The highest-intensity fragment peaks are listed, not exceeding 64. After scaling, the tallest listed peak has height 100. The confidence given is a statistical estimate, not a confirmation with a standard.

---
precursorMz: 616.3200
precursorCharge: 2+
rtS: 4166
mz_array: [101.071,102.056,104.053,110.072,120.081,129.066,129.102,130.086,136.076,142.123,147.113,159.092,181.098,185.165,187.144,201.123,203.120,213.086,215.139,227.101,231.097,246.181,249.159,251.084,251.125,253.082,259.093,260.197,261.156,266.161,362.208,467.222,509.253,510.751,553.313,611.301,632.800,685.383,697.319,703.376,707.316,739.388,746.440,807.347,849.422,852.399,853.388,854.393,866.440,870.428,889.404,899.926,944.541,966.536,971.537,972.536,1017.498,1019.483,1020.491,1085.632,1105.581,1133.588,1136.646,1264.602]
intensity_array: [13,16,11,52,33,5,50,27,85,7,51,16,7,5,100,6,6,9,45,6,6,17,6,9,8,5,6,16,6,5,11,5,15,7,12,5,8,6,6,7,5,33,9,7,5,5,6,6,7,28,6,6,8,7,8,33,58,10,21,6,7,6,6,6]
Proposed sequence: TIFMWYRSK 99%
Mods: none
Chemical formula: C59H86N14O13S
Mass error: +2.8 ppm
Explained intensity: 57%
Backbone bonds with an ion: 5 of 8
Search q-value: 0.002
From protein: 4-aminobutyrate aminotransferase, mitochondrial (Abat, P61922)
Position in protein: 174-182
Organism: Mus musculus
Annotation: y1+ (147.113), y4+ (553.313), y5+ (739.388), y6+ (870.428), y7+ (1017.498), y7++ (509.253), b2+ (215.139), b3+ (362.208), y1-H2O+ (129.102), y1-NH3+ (130.086), a2+ (187.144), M immonium (104.053), F immonium (120.081), Y immonium (136.076), W immonium (159.092)

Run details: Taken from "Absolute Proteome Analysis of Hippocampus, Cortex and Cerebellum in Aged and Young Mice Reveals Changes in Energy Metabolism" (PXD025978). The biological source of the sample is Mus musculus. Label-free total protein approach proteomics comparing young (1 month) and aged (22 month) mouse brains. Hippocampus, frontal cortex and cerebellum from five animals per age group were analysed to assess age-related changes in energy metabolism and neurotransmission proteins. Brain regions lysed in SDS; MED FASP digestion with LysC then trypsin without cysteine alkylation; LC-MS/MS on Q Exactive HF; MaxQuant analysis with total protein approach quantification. Experimental condition: strain: C57BL/10J; extract: SDS lysate, MED FASP LysC and trypsin digest. Proteolysis was carried out with trypsin. Instrument: Q Exactive HF (fragmentation by HCD).